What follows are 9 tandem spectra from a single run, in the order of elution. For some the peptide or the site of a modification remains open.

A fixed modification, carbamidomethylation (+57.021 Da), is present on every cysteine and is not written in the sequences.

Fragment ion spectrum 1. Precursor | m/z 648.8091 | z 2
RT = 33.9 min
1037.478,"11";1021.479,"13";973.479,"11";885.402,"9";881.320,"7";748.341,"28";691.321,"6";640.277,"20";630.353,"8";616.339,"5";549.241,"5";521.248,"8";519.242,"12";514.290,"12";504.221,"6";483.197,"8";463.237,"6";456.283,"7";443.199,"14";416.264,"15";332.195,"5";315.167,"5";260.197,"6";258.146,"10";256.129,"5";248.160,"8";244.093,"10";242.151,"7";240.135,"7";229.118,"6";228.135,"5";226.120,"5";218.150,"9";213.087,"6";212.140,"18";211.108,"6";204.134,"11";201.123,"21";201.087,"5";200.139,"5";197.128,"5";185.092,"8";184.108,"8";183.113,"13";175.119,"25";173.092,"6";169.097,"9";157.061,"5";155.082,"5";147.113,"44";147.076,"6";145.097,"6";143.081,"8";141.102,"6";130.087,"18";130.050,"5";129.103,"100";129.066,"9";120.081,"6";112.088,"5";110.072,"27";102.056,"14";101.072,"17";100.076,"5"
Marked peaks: 147.113 y1; 204.134 y2; 332.195 y3; 463.237 y4; 1021.479 y9; 129.103 y1-H2O; 130.087 y1-NH3; 315.167 y3-NH3; 212.140 b2-CH4SO; 101.072 immonium Q; 120.081 immonium F
Candidates, best first:
  M(ox)KPDQAFMQGK | 65%
  MKPDQAFM(ox)QGK | 20%
Neutral mass: 1295.604 Da

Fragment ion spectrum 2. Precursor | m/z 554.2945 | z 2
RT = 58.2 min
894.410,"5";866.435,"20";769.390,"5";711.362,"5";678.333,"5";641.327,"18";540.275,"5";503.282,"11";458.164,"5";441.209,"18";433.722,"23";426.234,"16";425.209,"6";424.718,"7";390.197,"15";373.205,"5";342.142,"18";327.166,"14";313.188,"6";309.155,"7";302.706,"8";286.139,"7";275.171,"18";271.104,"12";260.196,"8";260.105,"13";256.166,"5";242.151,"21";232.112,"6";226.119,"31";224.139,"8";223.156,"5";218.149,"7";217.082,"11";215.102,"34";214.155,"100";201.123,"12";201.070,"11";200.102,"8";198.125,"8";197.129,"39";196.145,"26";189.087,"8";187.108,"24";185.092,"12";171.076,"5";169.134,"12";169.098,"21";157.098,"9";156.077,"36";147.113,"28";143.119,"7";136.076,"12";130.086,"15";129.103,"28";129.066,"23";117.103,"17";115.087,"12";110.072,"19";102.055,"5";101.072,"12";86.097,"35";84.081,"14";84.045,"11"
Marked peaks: 156.077 y1; 271.104 y2; 342.142 y3; 441.209 y4; 540.275 y5; 641.327 y6; 769.390 y7; 866.435 y8; 433.722 y8(2+); 242.151 b2; 424.718 y8-H2O(2+); 425.209 y8-NH3(2+); 224.139 b2-H2O; 101.072 a1; 214.155 a2; 286.139 int. VAD; 309.155 int. PQT-H2O; 327.166 int. PQT; 426.234 int. PQTV; 84.045 immonium Q-NH3; 86.097 immonium L/I; 110.072 immonium H
Candidates, best first:
  QIPQTVVADH | 99%
Bonds covered: 8 of 9
Neutral mass: 1106.574 Da

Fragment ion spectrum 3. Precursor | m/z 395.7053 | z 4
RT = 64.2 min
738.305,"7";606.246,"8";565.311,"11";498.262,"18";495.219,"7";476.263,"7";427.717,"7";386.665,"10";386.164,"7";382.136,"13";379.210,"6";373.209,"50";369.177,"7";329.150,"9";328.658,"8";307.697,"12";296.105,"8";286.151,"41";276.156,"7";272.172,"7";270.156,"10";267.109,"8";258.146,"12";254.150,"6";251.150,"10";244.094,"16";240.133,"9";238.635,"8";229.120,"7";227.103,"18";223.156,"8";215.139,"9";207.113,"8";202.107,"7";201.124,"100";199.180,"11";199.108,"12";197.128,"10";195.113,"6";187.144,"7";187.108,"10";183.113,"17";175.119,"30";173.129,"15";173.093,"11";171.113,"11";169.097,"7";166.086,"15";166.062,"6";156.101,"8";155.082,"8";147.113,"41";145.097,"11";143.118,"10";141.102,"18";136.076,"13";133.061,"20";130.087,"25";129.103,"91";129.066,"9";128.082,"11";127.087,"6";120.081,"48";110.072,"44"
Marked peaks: 147.113 y1; 276.156 y2; 373.209 y3; 187.108 y3(2+); 307.697 y5(2+); 498.262 y8(2+); 229.120 b2; 129.103 y1-H2O; 130.087 y1-NH3; 258.146 y2-H2O; 201.124 a2; 379.210 int. QIH; 382.136 int. HED; 495.219 int. IHED; 110.072 immonium H
Candidates, best first:
  DLDQIHEDLKPEK | 99%
Bonds covered: 6 of 12
Neutral mass: 1578.792 Da

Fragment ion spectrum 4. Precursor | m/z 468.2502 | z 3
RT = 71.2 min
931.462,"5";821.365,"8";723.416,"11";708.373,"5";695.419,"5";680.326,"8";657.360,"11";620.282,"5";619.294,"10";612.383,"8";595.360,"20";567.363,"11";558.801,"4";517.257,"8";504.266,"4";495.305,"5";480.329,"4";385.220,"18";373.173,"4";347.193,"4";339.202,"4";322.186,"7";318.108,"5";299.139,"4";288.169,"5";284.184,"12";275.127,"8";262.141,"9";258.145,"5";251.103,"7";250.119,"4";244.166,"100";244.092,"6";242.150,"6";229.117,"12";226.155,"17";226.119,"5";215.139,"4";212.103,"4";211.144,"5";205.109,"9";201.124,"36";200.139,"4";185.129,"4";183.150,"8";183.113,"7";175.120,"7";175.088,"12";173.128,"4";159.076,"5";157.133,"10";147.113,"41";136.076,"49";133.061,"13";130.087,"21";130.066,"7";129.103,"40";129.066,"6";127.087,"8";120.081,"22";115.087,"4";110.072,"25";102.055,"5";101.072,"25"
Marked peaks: 147.113 y1; 244.166 y2; 517.257 y5; 680.326 y6; 229.117 b2; 385.220 b3; 595.360 b5; 723.416 b6; 129.103 y1-H2O; 130.087 y1-NH3; 226.155 y2-H2O; 201.124 a2; 567.363 a5; 695.419 a6; 159.076 int. SA; 183.150 int. PL-CO; 211.144 int. PL; 242.150 int. LQ; 251.103 int. YS; 339.202 int. PLQ; 480.329 int. LRPL; 495.305 int. RPLQ; 101.072 immonium Q; 136.076 immonium Y
Candidates, best first:
  DLRPLQYSADPK | 99%
Bonds covered: 7 of 11
Neutral mass: 1401.729 Da

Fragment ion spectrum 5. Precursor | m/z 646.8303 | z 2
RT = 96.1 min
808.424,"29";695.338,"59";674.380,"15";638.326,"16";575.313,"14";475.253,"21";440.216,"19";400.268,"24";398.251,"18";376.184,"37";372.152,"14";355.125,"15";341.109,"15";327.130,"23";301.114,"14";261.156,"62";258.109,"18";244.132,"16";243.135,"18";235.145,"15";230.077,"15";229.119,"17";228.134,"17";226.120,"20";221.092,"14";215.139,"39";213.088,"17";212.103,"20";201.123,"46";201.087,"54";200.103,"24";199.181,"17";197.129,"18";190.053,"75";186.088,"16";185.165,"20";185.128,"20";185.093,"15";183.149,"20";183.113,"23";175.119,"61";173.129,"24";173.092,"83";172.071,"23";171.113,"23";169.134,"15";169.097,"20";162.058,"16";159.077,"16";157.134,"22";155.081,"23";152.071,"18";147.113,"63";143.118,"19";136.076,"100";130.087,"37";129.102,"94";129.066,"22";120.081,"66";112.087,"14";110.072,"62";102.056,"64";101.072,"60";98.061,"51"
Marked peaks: 147.113 y1; 261.156 y2; 376.184 y3; 475.253 y4; 695.338 y6; 808.424 y7; 201.087 b2; 258.109 b3; 372.152 b4; 129.102 y1-H2O; 130.087 y1-NH3; 244.132 y2-NH3; 355.125 b4-NH3; 173.092 a2; 301.114 int. EGN; 102.056 immonium E; 136.076 immonium Y
Candidates, best first:
  AEGNLLGYVDNK | 99%
Bonds covered: 9 of 11
Neutral mass: 1291.646 Da

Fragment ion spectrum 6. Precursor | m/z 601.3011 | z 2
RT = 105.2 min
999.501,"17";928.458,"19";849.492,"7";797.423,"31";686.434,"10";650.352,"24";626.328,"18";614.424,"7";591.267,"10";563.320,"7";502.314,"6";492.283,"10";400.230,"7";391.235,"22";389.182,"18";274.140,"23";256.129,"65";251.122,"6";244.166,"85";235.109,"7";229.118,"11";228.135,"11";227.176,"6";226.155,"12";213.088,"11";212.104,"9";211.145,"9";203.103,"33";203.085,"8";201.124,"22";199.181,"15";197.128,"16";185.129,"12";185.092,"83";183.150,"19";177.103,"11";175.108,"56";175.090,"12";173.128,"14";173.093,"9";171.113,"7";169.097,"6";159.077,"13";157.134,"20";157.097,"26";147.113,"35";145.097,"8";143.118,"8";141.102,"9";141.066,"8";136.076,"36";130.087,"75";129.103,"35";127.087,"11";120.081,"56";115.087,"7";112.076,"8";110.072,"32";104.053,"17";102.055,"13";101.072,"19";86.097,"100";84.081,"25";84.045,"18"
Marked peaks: 147.113 y1; 244.166 y2; 391.235 y3; 492.283 y4; 563.320 y5; 650.352 y6; 797.423 y7; 928.458 y8; 999.501 y9; 203.103 b2; 274.140 b3; 129.103 y1-H2O; 130.087 y1-NH3; 226.155 y2-H2O; 185.092 b2-H2O; 256.129 b3-H2O; 175.108 a2; 141.066 int. SA-H2O; 145.097 int. TA-CO; 159.077 int. SA; 173.093 int. TA; 175.090 int. AM-CO; 203.085 int. AM; 235.109 int. FS; 84.081 immonium K-NH3; 104.053 immonium M; 120.081 immonium F
Candidates, best first:
  TTAMFSATFPK | 99%
Bonds covered: 9 of 10
Neutral mass: 1200.588 Da

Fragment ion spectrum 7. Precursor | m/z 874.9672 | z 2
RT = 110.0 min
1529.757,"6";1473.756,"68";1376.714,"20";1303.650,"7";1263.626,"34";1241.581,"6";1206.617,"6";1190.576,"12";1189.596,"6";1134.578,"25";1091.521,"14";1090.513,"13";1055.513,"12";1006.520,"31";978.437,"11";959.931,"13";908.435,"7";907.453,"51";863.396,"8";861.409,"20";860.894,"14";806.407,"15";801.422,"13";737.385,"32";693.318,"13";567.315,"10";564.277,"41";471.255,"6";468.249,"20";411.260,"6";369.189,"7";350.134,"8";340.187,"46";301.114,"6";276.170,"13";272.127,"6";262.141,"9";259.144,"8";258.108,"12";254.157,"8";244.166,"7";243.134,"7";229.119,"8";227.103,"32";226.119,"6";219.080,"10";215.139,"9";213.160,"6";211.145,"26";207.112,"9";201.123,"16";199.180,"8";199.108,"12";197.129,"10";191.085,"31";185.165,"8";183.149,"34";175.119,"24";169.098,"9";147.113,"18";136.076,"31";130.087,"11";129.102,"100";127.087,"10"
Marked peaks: 175.119 y1; 564.277 y4; 693.318 y5; 806.407 y6; 907.453 y7; 1006.520 y8; 1134.578 y9; 1263.626 y10; 1376.714 y11; 1473.756 y12; 737.385 y12(2+); 801.422 y13(2+); 276.170 b2; 259.144 b2-NH3; 340.187 int. PLE; 468.249 int. PLEQ; 567.315 int. PLEQV; 136.076 immonium Y
Candidates, best first:
  FKPLEQVTLEPYER | 99%
Bonds covered: 11 of 13
Neutral mass: 1747.920 Da

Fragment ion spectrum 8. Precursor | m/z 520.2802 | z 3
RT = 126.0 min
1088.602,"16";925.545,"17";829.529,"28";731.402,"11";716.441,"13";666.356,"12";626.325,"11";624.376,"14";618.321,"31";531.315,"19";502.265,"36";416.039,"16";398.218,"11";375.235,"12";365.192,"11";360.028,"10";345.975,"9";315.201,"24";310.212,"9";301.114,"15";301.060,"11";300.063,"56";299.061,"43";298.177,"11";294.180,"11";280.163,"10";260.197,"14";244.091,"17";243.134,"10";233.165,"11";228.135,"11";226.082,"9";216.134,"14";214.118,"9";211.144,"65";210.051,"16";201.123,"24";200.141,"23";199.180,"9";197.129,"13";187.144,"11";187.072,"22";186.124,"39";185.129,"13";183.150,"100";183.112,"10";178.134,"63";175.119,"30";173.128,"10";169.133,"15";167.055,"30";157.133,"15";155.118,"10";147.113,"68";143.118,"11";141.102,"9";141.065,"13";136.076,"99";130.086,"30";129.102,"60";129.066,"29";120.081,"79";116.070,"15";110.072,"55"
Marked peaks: 147.113 y1; 260.197 y2; 187.144 y3(2+); 624.376 y5; 925.545 y8; 1088.602 y9; 129.066 b2; 129.102 y1-H2O; 130.086 y1-NH3; 301.114 int. GEN; 365.192 int. LNH; 110.072 immonium H; 136.076 immonium Y
Candidates, best first:
  AGENVYSTLNHLLK | 99%
Bonds covered: 7 of 13
Neutral mass: 1557.819 Da

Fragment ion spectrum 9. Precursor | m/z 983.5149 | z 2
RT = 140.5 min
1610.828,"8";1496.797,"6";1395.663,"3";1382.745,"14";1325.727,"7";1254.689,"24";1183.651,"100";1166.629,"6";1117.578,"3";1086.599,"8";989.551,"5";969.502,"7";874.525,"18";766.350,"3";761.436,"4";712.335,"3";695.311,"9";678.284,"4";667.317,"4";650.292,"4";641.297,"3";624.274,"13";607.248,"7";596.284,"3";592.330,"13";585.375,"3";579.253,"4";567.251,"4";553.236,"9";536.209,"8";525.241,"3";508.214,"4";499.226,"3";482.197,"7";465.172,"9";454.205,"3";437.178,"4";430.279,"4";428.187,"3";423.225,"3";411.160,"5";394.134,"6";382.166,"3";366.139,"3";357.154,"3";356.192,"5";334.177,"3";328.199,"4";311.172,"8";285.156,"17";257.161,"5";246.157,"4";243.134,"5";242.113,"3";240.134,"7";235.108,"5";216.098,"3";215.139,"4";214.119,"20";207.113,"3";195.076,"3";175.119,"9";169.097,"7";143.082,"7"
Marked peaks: 175.119 y1; 246.157 y2; 430.279 y4; 761.436 y7; 874.525 y8; 989.551 y9; 1086.599 y10; 1183.651 y11; 592.330 y11(2+); 1254.689 y12; 1325.727 y13; 1382.745 y14; 1496.797 y15; 1610.828 y16; 143.082 b2; 214.119 b3; 285.156 b4; 356.192 b5; 641.297 b8; 712.335 b9; 1166.629 y11-NH3; 567.251 b7-NH3; 624.274 b8-NH3; 695.311 b9-NH3; 766.350 b10-NH3; 257.161 a4; 328.199 a5; 169.097 int. AP; 240.134 int. AAP; 357.154 int. ANNG; 423.225 int. PPDL
Candidates, best first:
  AAAAANNGAAPPDLSLMALAR | 99%
Bonds covered: 16 of 20
Neutral mass: 1965.015 Da

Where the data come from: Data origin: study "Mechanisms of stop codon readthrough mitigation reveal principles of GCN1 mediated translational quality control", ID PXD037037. Species listed for the study: Caenorhabditis elegans and Homo sapiens. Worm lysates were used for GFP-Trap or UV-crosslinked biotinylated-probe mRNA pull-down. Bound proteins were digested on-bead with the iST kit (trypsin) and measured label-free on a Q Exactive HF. The peptides come from proteins digested with trypsin. Instrument: Q Exactive HF (fragmentation by HCD).